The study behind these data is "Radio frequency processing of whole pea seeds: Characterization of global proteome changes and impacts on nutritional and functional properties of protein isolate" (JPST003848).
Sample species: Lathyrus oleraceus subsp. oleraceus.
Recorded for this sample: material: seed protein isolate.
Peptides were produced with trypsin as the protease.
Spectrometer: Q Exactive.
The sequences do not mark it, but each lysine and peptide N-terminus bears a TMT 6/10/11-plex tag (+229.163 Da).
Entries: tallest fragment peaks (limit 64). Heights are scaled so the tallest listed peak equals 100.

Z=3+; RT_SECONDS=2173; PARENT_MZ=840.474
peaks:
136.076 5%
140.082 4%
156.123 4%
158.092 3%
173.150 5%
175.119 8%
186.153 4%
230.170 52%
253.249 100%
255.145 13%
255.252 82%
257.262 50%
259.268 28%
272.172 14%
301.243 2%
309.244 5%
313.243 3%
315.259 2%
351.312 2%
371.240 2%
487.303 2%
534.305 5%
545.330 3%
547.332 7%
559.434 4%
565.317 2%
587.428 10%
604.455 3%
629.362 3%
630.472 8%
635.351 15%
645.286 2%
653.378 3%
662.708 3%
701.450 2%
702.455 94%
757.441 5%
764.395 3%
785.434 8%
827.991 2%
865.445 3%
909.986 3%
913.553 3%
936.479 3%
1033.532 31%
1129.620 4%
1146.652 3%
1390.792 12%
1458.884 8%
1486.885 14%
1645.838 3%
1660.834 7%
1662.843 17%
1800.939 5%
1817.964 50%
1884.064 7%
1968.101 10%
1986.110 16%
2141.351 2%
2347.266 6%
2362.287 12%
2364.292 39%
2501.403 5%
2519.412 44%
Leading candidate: KDPNSEKPATETYVPR (0.99)
Molecular formula: C103[13C]12H186N25[15N]3O34; Calculated monoisotopic mass: 2518.4000 Da; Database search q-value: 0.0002; Observed mass: 2518.400 Da
Peak annotations: imm(Y) at 136.076 | y1-NH3 at 158.092 | y1 at 175.119 | tag ion at 230.170 | y2-NH3 at 255.145 | y2 at 272.172 | y3 at 371.240 | y4 at 534.305 | a1 at 559.434 | b6^2 at 565.317 | b1 at 587.428 | y5 at 635.351 | b2 at 702.455 | y6 at 764.395 | int PNSEK at 785.434 | b9^2 at 827.991 | y7 at 865.445 | b4 at 913.553 | y8 at 936.479 | y9 at 1033.532 | b6 at 1129.620 | y10 at 1390.792 | a7 at 1458.884 | b7 at 1486.885 | y14-NH3 at 1800.939 | y14 at 1817.964 | b12-H2O at 1968.101 | b12 at 1986.110 | precursor at 2519.412